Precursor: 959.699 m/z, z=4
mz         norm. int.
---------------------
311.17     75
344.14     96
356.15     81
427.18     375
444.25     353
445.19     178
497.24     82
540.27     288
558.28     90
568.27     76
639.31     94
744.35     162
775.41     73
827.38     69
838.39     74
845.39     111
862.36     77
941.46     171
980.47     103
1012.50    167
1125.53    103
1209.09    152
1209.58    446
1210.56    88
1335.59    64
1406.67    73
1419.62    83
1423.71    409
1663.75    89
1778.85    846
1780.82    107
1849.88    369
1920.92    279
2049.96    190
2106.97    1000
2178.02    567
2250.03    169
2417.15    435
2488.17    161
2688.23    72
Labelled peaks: {"internal APAA": 311.17, "b3": 344.14, "internal PEE": 356.15, "b4-18": 427.18, "y4": 444.25, "b4": 445.19, "internal PAAAGE": 497.24, "b5-18": 540.27, "b5": 558.28, "b6": 744.35, "b7-18": 827.38, "y9": 941.46, "y10": 1012.50, "y25^2": 1209.09, "y14-17": 1406.67, "b13": 1419.62, "y14": 1423.71, "y17": 1778.85, "y18": 1849.88, "y19": 1920.92, "y20": 2049.96, "y21": 2106.97, "y22": 2178.02, "y25": 2417.15, "y26": 2488.17, "y28": 2688.23}
First choice: DN[+0.9840]LTLWTSSEAEAPAAAGEAAPEEPKADAPAAEEPKAE
How sure: high, 85%
Modifications: deamidation on N2
Calculated mass: 3834.7596 Da
Bonds covered: 17 of 37
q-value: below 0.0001
From protein: 14-3-3 domain-containing protein (SMACR_00625, A0A8S8ZRF9)
Location: 225-262
Measured neutral mass: 3834.767 Da
Order taken from the database: D1-L3, T7-E10, A11-E12, P14-A16, P22-E24, P25-D28, P30-E34, P35-E38

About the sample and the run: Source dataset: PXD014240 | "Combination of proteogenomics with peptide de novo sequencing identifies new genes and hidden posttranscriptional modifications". The sample is from Sordaria macrospora. Sample details: strain: R19027 (wild type); genotype: wild type; genome: PRJNA391581; material: mycelium; time: 7 days; medium: BMM liquid medium; method: trypsin digestion, pH 8. For digestion, trypsin was used.